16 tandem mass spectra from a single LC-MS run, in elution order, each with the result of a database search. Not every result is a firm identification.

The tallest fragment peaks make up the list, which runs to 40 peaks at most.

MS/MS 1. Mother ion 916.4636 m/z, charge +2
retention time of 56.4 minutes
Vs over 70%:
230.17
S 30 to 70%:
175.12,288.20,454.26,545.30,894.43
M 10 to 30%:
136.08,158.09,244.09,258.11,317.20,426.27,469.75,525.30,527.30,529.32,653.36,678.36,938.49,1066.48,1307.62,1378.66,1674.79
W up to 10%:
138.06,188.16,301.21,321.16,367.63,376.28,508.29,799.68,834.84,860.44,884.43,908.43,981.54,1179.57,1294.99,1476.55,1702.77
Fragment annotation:
175.12 y1 +R
288.20 y2 +I
545.30 y4 +QE
894.43 y7 +AYD
1066.48 y9 +GD
1179.57 y10 +L
1307.62 y11 +Q
1378.66 y12 +A
317.20 b1 +[+229.1629]-S
454.26 b2 +H
525.30 b3 +A
653.36 b4 +Q
938.49 b7 +LGD
469.75 b7^2+
158.09 y1-NH3
527.30 y4-H2O
426.27 a2
244.09 internal-DQ
258.11 internal-QE
136.08 Imm-Y
230.17 whole tag
Peptide: [+229.1629]-SHAQLGDAYDQEIR
Match confidence: very strong, 99%

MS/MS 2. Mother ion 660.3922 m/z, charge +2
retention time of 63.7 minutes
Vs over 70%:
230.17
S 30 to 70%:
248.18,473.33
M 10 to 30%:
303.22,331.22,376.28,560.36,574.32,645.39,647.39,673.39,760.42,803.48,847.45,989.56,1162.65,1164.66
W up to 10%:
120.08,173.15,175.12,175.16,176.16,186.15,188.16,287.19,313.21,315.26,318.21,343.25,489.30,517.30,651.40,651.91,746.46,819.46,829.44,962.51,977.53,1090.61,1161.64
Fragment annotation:
376.28 y1 +K[+229.1629]
473.33 y2 +P
560.36 y3 +S
647.39 y4 +S
746.46 y5 +V
803.48 y6 +G
989.56 y7 +W
331.22 b1 +[+229.1629]-T
517.30 b2 +W
574.32 b3 +G
673.39 b4 +V
760.42 b5 +S
847.45 b6 +S
829.44 b6-H2O
303.22 a1
489.30 a2
645.39 a4
819.46 a6
230.17 whole tag
Peptide: [+229.1629]-TWGVSSPK[+229.1629]
Match confidence: very strong, 99%

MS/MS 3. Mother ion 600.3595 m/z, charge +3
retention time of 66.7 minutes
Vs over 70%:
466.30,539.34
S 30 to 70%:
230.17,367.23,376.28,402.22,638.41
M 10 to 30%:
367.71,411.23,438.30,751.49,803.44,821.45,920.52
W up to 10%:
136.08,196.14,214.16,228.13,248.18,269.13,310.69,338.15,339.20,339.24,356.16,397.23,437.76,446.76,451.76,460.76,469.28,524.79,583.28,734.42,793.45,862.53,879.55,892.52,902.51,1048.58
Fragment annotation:
376.28 y1 +K[+229.1629]
539.34 y2 +Y
638.41 y3 +V
751.49 y4 +I
879.55 y5 +Q
367.23 b1 +[+229.1629]-H
466.30 b2 +V
310.69 b4^2+ +PG
339.20 b5^2+ +G
734.42 b6 +G
367.71 b6^2+
821.45 b7 +S
411.23 b7^2+
920.52 b8 +V
460.76 b8^2+
1048.58 b9 +Q
524.79 b9^2+
862.53 y5-NH3
803.44 b7-H2O
402.22 b7-H2O^2+
902.51 b8-H2O
451.76 b8-H2O^2+
339.24 a1
438.30 a2
793.45 a7
892.52 a8
228.13 internal-VQ
269.13 internal-PGGG
356.16 internal-PGGGS
136.08 Imm-Y
230.17 whole tag
Peptide: [+229.1629]-HVPGGGSVQIVYK[+229.1629]
Match confidence: very strong, 99%

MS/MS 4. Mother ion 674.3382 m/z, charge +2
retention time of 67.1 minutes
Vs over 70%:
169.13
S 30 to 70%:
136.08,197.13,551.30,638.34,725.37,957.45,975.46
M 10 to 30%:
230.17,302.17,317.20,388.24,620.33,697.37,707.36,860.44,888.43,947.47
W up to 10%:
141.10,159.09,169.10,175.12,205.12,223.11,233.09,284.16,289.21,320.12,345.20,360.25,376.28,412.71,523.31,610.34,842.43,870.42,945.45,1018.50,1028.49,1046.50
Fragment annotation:
205.12 y2 +VS
302.17 y3 +P
317.20 b1 +[+229.1629]-S
388.24 b2 +A
551.30 b3 +Y
638.34 b4 +S
725.37 b5 +S
888.43 b6 +Y
975.46 b7 +S
1046.50 b8 +A
284.16 y3-H2O
620.33 b4-H2O
707.36 b5-H2O
870.42 b6-H2O
957.45 b7-H2O
1028.49 b8-H2O
289.21 a1
360.25 a2
523.31 a3
610.34 a4
697.37 a5
860.44 a6
947.47 a7
1018.50 a8
141.10 internal-AP-CO
169.10 internal-AP
169.13 internal-PV-CO
197.13 internal-PV
136.08 Imm-Y
230.17 whole tag
Peptide: [+229.1629]-SAYSSYSAPVS
Match confidence: very strong, 99%

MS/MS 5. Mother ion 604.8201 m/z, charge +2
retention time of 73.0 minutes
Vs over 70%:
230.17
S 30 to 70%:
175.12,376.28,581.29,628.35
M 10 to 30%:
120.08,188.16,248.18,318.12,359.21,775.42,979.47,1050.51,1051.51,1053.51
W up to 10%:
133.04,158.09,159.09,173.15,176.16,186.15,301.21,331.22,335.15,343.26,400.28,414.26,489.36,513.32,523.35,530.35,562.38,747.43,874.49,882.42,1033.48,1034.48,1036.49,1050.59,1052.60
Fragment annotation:
175.12 y1 +R
335.15 y2 +C[+57.0215]
581.29 y4 +FV
882.42 y7 +SVD
414.26 b2 +[+229.1629]-PS
513.32 b3 +V
628.35 b4 +D
775.42 b5 +F
874.49 b6 +V
158.09 y1-NH3
318.12 y2-NH3
747.43 a5
120.08 Imm-F
133.04 Imm-C(cam)
230.17 whole tag
Peptide: [+229.1629]-PSVDFVC[+57.0215]R
Match confidence: very strong, 99%

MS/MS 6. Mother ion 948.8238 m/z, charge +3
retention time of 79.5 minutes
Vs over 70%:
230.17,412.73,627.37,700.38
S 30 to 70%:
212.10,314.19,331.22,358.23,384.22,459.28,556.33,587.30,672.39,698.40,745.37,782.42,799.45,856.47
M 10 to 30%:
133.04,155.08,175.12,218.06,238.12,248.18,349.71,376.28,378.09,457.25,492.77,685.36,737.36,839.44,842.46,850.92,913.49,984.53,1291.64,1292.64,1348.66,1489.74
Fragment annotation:
175.12 y1 +R
685.36 y7
782.42 y8 +P
839.44 y9 +G
1291.64 y14
1348.66 y15 +G
587.30 b4
700.38 b5 +I
799.45 b6 +V
856.47 b7 +G
737.36 y17-NH3^2+
672.39 a5
230.17 whole tag
1292.64 y14 isotope
Peptide: [+229.1629]-GENGIVGPTGSVGAAGPSGPNGPP[+15.9949]GPVGSR
Match confidence: very weak, 35%

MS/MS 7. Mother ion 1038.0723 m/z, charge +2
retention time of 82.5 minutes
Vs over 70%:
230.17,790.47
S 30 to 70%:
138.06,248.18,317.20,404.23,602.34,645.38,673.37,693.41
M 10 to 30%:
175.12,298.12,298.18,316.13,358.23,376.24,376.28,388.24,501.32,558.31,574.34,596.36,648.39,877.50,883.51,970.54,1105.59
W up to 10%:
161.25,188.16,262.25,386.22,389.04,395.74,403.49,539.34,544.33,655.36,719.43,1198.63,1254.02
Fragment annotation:
376.28 y1 +K[+229.1629]
539.34 y2 +Y
596.36 y3 +G
693.41 y4 +P
790.47 y5 +P
877.50 y6 +S
1105.59 y8 +PM
317.20 b1 +[+229.1629]-S
404.23 b2 +S
602.34 b4 +PT
673.37 b5 +A
883.51 b7 +PL
970.54 b8 +S
1198.63 b10 +PM
386.22 b2-H2O
655.36 b5-H2O
376.24 a2
574.34 a4
645.38 a5
298.12 internal-SPM-H2O
298.18 internal-PLS
316.13 internal-SPM
230.17 whole tag
Peptide: [+229.1629]-SSPTAPLSPMSPPGYK[+229.1629]
Match confidence: very strong, 99%

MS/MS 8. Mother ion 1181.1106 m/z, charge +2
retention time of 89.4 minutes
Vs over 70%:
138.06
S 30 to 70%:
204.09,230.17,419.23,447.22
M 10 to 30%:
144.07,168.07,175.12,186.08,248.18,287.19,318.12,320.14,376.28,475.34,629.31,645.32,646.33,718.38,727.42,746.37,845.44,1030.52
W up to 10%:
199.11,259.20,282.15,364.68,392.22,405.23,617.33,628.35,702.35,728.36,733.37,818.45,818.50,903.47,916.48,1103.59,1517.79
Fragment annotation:
175.12 y1 +R
646.33 y5
733.37 y6 +S
903.47 y8 +AV
1103.59 y10 +TV
287.19 b1 +[+229.1629]-G
447.22 b2 +C[+57.0215]
645.32 b4 +PT
746.37 b5 +T
845.44 b6 +V
916.48 b7 +A
1030.52 b8 +N
318.12 y2-NH3
629.31 y5-NH3
728.36 b5-H2O
259.20 a1
419.23 a2
617.33 a4
718.38 a5
199.11 internal-PT
230.17 whole tag
Peptide: [+229.1629]-GC[+57.0215]PTTVANVETVAVSPTIC[+57.0215]R
Match confidence: very strong, 99%

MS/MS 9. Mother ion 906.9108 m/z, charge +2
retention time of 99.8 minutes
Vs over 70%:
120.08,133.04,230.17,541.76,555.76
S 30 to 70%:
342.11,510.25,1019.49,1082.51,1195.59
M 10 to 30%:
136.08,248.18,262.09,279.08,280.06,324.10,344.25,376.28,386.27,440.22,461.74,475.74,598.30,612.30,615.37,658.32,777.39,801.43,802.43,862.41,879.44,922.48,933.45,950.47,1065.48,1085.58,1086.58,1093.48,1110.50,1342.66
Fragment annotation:
342.11 y2 +C[+57.0215]Y
386.27 b1 +[+229.1629]-R
879.44 b5
950.47 b6 +A
475.74 b6^2+
1110.50 b7 +C[+57.0215]
555.76 b7^2+
612.30 b8^2+ +L
324.10 y2-H2O
658.32 b3-NH3
862.41 b5-NH3
933.45 b6-NH3
1093.48 b7-NH3
922.48 a6
1082.51 a7
120.08 Imm-F
133.04 Imm-C(cam)
136.08 Imm-Y
230.17 whole tag
Peptide: [+229.1629]-REC[+57.0215]FGAC[+57.0215]LFTC[+57.0215]Y
Match confidence: very strong, 99%

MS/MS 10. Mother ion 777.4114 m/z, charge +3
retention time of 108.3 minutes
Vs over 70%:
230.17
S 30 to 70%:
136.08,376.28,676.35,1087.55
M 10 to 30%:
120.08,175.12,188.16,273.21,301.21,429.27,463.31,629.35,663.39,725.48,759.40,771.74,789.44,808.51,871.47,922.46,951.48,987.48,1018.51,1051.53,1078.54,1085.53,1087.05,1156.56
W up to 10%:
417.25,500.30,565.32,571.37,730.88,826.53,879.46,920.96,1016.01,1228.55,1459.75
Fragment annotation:
376.28 y1 +K[+229.1629]
463.31 y2 +S
663.39 y4 +AE
1459.75 y12
951.48 y16^2+
301.21 b1 +[+229.1629]-A
429.27 b2 +Q
500.30 b3 +A
629.35 b4 +E
871.47 b6 +LE
273.21 a1
771.74 p-NH3^3+
230.17 whole tag
Peptide: [+229.1629]-AQAELESVSTALSEAESK[+229.1629] with a sodium ion in place of a proton (+21.982 Da) (unlocalised)
Match confidence: weak, 40%

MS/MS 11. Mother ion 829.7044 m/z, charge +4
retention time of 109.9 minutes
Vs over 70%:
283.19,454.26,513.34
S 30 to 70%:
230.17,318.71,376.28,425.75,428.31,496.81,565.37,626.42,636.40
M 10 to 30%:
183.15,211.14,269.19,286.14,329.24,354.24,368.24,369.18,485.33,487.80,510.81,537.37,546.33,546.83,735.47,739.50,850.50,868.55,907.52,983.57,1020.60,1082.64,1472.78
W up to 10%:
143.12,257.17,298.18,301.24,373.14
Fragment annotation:
376.28 y1 +K[+229.1629]
513.34 y2 +H
257.17 y2^2+
626.42 y3 +I
739.50 y4 +L
868.55 y5 +E
983.57 y6 +D
1082.64 y7 +V
1472.78 y11
329.24 b1 +[+229.1629]-V
428.31 b2 +V
565.37 b3 +H
283.19 b3^2+
636.40 b4 +A
318.71 b4^2+
735.47 b5 +V
368.24 b5^2+
850.50 b6 +D
425.75 b6^2+
907.52 b7 +G
454.26 b7^2+
1020.60 b8 +I
510.81 b8^2+
546.33 b9^2+ +A
301.24 a1
537.37 a3
183.15 internal-PL-CO
211.14 internal-PL
286.14 internal-AVD
298.18 internal-PLS
373.14 internal-AEN[+0.9840]G
230.17 whole tag
546.83 b9^2+ isotope
Peptide: [+229.1629]-VVHAVDGIAEN[+0.9840]GIQPLSSSEVDELIHK[+229.1629]
Match confidence: strong, 85%

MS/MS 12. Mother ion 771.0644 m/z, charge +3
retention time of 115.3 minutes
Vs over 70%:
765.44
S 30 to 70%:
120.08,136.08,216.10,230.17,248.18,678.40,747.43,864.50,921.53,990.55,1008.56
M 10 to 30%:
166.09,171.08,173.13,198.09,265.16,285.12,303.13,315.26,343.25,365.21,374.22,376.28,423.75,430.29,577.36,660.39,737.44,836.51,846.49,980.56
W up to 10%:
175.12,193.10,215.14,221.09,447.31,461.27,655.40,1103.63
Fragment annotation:
166.09 y1 +F
265.16 y2 +V
343.25 b1 +[+229.1629]-L
430.29 b2 +S
577.36 b3 +F
678.40 b4 +T
765.44 b5 +S
864.50 b6 +V
921.53 b7 +G
1008.56 b8 +S
660.39 b4-H2O
747.43 b5-H2O
846.49 b6-H2O
990.55 b8-H2O
1103.63 b9-H2O
315.26 a1
737.44 a5
836.51 a6
980.56 a8
193.10 internal-GY-CO
198.09 internal-SQ-H2O
215.14 internal-IT
216.10 internal-SQ
221.09 internal-GY
285.12 internal-SQS-H2O
303.13 internal-SQS
120.08 Imm-F
136.08 Imm-Y
230.17 whole tag
Peptide: [+229.1629]-LSFTSVGSITSGYSQSSQVF
Match confidence: very strong, 99%

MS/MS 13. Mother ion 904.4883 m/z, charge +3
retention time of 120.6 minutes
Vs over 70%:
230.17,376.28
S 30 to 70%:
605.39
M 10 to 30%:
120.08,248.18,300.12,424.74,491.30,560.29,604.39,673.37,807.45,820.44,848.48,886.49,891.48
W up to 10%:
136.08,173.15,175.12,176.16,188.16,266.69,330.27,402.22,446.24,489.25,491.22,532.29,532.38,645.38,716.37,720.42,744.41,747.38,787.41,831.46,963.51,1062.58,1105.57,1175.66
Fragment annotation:
376.28 y1 +K[+229.1629]
532.38 y2 +R
266.69 y2^2+
848.48 y6
424.74 y6^2+
963.51 y7 +D
1062.58 y8 +V
1175.66 y9 +L
402.22 b2 +[+229.1629]-GD
489.25 b3 +S
560.29 b4 +A
673.37 b5 +L
820.44 b6 +F
891.48 b7 +A
1105.57 b9 +VN[+0.9840]
831.46 y6-NH3
532.29 a4
645.38 a5
120.08 Imm-F
230.17 whole tag
Peptide: [+229.1629]-GDSALFAVN[+0.9840]GFNILVDGGSDRK[+229.1629]
Match confidence: weak, 40%

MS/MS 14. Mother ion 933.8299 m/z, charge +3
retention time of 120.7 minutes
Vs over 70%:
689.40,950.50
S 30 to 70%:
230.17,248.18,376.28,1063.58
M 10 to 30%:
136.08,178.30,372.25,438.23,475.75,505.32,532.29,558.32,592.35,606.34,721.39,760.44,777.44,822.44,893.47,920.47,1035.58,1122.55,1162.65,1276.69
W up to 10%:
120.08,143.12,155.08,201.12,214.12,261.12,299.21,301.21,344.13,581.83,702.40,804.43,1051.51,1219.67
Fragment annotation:
376.28 y1 +K[+229.1629]
505.32 y2 +E
592.35 y3 +S
689.40 y4 +P
760.44 y5 +A
920.47 y6 +C[+57.0215]
1051.51 y7 +M
1122.55 y8 +A
301.21 b1 +[+229.1629]-A
372.25 b2 +A
558.32 b3 +W
721.39 b4 +Y
822.44 b5 +T
893.47 b6 +A
950.50 b7 +G
1063.58 b8 +I
1162.65 b9 +V
1219.67 b10 +G
1276.69 b11 +G
804.43 b5-H2O
1035.58 a8
201.12 internal-LS
214.12 internal-VGG
136.08 Imm-Y
230.17 whole tag
Peptide: [+229.1629]-AAWYTAGIVGGLSTVAMC[+57.0215]APSEK[+229.1629] as its M+1 isotope
Match confidence: very strong, 99%

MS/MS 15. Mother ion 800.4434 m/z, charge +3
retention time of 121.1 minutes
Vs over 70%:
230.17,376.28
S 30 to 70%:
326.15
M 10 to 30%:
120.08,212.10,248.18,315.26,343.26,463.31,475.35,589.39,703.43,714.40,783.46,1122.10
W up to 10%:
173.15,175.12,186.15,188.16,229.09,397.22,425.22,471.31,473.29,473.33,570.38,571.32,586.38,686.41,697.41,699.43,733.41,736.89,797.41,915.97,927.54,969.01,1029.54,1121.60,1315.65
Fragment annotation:
376.28 y1 +K[+229.1629]
463.31 y2 +S
736.89 y12^2+
343.26 b1 +[+229.1629]-L
471.31 b2 +Q
570.38 b3 +V
699.43 b4 +E
927.54 b6 +LD
797.41 y5-H2O
315.26 a1
230.17 whole tag
Peptide: [+229.1629]-LQVELDSVTGLLSQSDSK[+229.1629] + a sodium ion in place of a proton (+21.982 Da) (site open)
Match confidence: weak, 40%

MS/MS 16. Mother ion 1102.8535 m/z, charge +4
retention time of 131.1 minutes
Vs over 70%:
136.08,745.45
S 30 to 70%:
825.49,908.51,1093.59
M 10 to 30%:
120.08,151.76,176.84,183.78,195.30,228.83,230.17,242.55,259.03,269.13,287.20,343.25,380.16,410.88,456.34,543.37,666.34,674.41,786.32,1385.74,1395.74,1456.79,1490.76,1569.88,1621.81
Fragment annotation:
825.49 y8
1385.74 y13
1456.79 y14 +A
1569.88 y15 +L
343.25 b1 +[+229.1629]-L
456.34 b2 +I
543.37 b3 +S
674.41 b4 +M
745.45 b5 +A
908.51 b6 +Y
1093.59 b8 +GQ
269.13 internal-PGN
120.08 Imm-F
136.08 Imm-Y
230.17 whole tag
Peptide: [+229.1629]-LISMAYGQIGMIQALGGFFSYFVILAENGFLPGNLVGIR as its M+2 isotope
Match confidence: strong, 90%

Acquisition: This sample is of Mus musculus origin. Sample details: material: spinal cord, Triton X-100 insoluble fraction; extract: 0.5% Triton X-100 insoluble fraction. Proteolysis was carried out with trypsin. Source instrument: Orbitrap Fusion Lumos.